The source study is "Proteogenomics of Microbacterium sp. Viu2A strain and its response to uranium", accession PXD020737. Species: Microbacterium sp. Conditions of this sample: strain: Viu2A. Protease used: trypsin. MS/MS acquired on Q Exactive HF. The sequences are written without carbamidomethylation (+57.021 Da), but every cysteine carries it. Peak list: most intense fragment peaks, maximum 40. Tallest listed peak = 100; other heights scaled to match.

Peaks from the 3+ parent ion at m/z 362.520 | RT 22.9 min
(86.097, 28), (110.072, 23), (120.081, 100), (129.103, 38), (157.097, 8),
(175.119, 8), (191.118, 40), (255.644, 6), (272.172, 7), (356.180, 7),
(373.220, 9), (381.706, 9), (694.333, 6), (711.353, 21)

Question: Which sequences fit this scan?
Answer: AFGVSNHTPR, probability 99%

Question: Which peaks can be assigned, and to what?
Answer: 175.12 y1 | 272.17 y2 | 373.22 y3 | 255.64 y4^2+ | 711.35 y6 | 356.18 y6^2+ | 694.33 y6-NH3 | 191.12 a2 | 129.10 internal GV-CO | 157.10 internal GV | 110.07 immonium H | 120.08 immonium F

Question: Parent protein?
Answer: Aldo/keto reductase (DC432_05065, A0A2T7WQX7, Microbacterium testaceum), residues 147 to 156 (shared; other genes: 4).

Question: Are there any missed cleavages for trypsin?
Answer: Missed cleavages: none.

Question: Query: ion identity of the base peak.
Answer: Peak at m/z 120.081, assigned immonium F: the immonium ion of phenylalanine.

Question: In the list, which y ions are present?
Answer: y1, y2, y3, y4 and y6.